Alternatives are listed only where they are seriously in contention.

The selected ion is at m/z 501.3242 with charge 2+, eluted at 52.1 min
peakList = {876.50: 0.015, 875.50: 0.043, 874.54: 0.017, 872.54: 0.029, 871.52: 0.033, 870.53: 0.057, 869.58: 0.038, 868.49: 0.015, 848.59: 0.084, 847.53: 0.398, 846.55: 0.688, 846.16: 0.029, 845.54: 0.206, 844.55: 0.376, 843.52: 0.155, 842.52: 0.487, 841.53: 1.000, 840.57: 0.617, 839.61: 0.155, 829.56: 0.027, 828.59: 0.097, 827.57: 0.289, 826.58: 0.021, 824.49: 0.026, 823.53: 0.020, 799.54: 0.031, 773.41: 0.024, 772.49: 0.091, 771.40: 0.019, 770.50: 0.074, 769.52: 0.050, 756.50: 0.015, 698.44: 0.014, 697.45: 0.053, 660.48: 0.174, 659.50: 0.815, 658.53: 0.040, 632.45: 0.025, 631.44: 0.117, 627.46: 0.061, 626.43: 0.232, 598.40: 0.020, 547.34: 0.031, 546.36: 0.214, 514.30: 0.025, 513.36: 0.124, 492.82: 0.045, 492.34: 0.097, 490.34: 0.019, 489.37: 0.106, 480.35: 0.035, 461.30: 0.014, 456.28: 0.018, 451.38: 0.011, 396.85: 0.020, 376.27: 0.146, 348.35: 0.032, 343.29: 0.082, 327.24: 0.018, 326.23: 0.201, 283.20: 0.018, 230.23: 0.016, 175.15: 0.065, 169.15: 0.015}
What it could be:
#1 [TMTpro]-ALGIPAR, 99%
Precursor error: -1.6 ppm
Bond coverage: 6 of 6
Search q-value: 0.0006
Order not fixed by the main ion series: none
Peaks accounted for:
m/z 175.15: y1
m/z 326.23: y3-NH3
m/z 343.29: y3
m/z 348.35: a1
m/z 376.27: b1
m/z 489.37: b2
m/z 490.34: b2 M+1
m/z 492.34: precursor-H2O^2+
m/z 513.36: y5
m/z 514.30: y5 M+1
m/z 546.36: b3
m/z 547.34: b3 M+1
m/z 626.43: y6
m/z 627.46: y6 M+1
m/z 631.44: a4
m/z 659.50: b4
m/z 660.48: b4 M+1
m/z 756.50: b5
m/z 799.54: a6
m/z 827.57: b6
m/z 828.59: b6 M+1

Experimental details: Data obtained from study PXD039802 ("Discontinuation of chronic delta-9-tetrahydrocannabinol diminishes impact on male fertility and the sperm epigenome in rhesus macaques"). Sample source (organism): Macaca mulatta. Seminal fluid proteins digested on S-Trap micro with trypsin, labelled with TMTpro 18-plex in two plexes with pooled references; 2D reversed-phase fractionation (20 fractions), 140-min LC, Orbitrap Fusion SPS-MS3. Conditions of this sample: run type: fraction series; material: seminal fluid; mixed conditions: pre-THC, moderate THC, heavy THC and post-discontinuation samples plus pooled reference. Protease: trypsin. Instrument | Orbitrap Fusion. Fragments were measured at unit resolution, so match them within 0.5 m/z.